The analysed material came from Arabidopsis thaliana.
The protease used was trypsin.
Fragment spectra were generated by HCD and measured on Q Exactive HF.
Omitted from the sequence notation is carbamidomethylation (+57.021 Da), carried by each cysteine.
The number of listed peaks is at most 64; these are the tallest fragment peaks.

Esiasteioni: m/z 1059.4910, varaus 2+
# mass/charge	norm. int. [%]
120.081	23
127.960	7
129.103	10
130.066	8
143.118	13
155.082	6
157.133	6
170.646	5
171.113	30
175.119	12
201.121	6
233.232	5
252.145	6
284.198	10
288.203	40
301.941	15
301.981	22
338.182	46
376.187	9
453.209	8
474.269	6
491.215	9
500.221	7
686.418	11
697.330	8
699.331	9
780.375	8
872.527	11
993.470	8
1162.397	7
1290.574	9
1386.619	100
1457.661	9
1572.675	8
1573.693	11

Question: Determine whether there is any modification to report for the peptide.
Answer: None to report.

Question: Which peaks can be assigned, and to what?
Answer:
imm. F: 120.081
a2: 143.118
b2: 171.113
y1: 175.119
b3: 284.198
y2: 338.182
LDF internal: 376.187
y3: 453.209
LDFD internal: 491.215
y5: 697.330
y11: 1386.619
y12: 1457.661
y13: 1572.675

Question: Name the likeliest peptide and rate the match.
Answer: AVLDFDAPCSTMLLMDYR
Est. probability: 0.99

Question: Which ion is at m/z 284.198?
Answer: The signal at m/z 284.198 corresponds to b3, namely the first 3 residues (AVL), charge 1+.

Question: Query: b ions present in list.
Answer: b2 and b3.

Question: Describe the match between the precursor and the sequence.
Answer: That is an error of +2.0 ppm, since the calculated m/z is 1059.4889.